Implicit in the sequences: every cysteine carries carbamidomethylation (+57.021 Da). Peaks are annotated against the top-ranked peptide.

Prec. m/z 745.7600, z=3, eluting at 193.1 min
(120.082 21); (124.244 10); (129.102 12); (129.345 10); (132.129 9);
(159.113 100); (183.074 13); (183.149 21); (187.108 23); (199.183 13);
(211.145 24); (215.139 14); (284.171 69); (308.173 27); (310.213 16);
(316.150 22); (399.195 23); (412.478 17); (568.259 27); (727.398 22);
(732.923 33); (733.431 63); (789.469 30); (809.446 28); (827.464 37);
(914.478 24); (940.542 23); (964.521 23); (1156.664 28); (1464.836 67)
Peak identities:
| m/z | ion |
|---|---|
| 129.102 | y1-H2O |
| 159.113 | a2 |
| 183.149 | int(LP-CO) |
| 187.108 | b2 |
| 211.145 | int(LP) |
| 215.139 | int(TL) |
| 284.171 | y2 |
| 310.213 | int(PLV) |
| 316.150 | b3 |
| 399.195 | y3 |
| 732.923 | y13++ |
| 789.469 | y14++ |
| 809.446 | y7-H2O |
| 827.464 | y7 |
| 940.542 | y8 |
| 964.521 | b9-NH3 |
| 1464.836 | y13 |
Proposed peptide: SVEQTLLPLVSQITTLIN(deam)HK (90%)
Modified residues: deamidation on N18
Molecular formula: C100H171N25O32
Theoretical neutral mass: 2234.2522 Da
Mass error: +2.7 ppm
Matched intensity: 66%
Protein: Alpha-catulin (CTNNAL1, Q9UBT7)
Species: Homo sapiens
Order not fixed by the main ion series: S1-V2, Q4-L6, P8-Q12, T14-I17, H19-K20

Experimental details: Organism(s): Homo sapiens. Conditions of this sample: run type: fraction series; strain: HEK293; material: cells; dose: 250 µg peptide; fraction: 03. Digest: trypsin. Fragmentation used: HCD.